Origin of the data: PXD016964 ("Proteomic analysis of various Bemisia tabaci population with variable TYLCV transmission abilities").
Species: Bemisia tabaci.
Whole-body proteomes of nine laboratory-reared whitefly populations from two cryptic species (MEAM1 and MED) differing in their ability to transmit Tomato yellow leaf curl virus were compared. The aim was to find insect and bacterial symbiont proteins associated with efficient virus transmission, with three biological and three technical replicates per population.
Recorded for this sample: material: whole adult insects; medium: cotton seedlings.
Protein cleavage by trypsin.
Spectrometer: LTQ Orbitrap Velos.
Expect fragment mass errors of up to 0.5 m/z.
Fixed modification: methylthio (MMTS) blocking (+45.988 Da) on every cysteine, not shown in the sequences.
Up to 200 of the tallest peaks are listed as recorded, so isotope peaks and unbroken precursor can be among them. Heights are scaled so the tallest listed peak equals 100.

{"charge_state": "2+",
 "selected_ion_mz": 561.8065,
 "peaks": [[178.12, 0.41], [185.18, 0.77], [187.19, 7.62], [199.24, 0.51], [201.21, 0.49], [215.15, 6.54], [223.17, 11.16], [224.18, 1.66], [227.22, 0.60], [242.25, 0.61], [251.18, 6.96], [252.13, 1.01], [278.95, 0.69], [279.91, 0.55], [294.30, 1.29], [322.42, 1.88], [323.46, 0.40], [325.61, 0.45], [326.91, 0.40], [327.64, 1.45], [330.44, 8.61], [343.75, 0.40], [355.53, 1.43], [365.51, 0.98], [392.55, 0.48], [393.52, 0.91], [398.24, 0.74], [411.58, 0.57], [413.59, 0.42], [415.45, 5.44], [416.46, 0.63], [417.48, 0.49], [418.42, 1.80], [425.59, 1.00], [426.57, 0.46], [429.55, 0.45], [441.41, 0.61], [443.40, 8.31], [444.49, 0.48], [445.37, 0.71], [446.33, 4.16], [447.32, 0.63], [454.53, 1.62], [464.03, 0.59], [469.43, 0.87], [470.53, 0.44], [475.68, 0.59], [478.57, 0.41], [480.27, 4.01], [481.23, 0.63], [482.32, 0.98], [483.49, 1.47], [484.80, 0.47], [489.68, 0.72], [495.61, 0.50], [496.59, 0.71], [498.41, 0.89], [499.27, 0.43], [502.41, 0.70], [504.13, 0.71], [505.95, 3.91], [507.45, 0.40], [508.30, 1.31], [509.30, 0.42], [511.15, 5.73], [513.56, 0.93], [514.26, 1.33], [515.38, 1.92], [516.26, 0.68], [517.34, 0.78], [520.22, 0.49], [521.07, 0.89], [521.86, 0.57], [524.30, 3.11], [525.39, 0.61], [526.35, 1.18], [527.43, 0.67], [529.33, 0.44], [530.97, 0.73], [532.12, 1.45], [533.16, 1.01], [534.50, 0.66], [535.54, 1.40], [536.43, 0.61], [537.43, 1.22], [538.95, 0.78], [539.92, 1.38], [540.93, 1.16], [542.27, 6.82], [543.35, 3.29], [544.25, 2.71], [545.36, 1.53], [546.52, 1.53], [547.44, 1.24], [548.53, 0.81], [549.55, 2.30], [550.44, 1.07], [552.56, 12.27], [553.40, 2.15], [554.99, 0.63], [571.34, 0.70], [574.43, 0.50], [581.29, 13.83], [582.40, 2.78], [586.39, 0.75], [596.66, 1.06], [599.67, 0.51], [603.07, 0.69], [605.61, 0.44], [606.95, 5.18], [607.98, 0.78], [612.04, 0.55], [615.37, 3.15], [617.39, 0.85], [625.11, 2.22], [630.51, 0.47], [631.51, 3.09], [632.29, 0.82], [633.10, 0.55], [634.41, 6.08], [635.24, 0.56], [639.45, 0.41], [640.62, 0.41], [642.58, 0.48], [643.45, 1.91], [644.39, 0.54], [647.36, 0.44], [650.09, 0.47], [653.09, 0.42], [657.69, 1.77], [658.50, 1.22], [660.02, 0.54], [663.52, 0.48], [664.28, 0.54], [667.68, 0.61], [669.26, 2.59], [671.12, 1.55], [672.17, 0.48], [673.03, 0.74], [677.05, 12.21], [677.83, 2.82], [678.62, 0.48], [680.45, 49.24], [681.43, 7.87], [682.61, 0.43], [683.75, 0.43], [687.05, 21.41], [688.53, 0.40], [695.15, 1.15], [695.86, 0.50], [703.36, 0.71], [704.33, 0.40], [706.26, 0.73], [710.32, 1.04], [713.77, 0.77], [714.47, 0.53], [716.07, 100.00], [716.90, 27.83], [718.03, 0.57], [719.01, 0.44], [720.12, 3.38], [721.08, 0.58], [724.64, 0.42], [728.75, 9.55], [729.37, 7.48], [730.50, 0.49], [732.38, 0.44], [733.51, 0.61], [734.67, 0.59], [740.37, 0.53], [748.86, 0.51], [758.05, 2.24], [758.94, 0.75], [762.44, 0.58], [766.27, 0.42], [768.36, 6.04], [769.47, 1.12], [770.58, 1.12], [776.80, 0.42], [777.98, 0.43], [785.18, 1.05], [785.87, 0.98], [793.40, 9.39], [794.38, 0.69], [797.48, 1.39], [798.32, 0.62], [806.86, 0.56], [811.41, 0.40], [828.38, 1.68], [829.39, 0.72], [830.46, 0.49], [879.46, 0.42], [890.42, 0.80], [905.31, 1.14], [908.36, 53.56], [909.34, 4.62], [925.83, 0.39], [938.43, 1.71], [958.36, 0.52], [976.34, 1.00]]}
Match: TIDIVTDFAK
Posterior probability: 0.50
Not ruled out: TLDIVTDFAK, 0.50
The I/L forms fit the peaks equally well.
Measured neutral mass: 1121.598 Da
Assignments under the best match: 187.19 [a2] | 215.15 [b2] | 330.44 [b3] | 443.40 [b4] | 444.49 [b4 isotope] | 480.27 [y4] | 481.23 [y4 isotope] | 524.30 [b5-H2O] | 525.39 [b5-H2O isotope] | 542.27 [b5] | 543.35 [b5 isotope] | 552.56 [p-H2O^2+] | 581.29 [y5] | 582.40 [y5 isotope] | 615.37 [a6] | 680.45 [y6] | 681.43 [y6 isotope] | 793.40 [y7] | 794.38 [y7 isotope] | 908.36 [y8] | 909.34 [y8 isotope]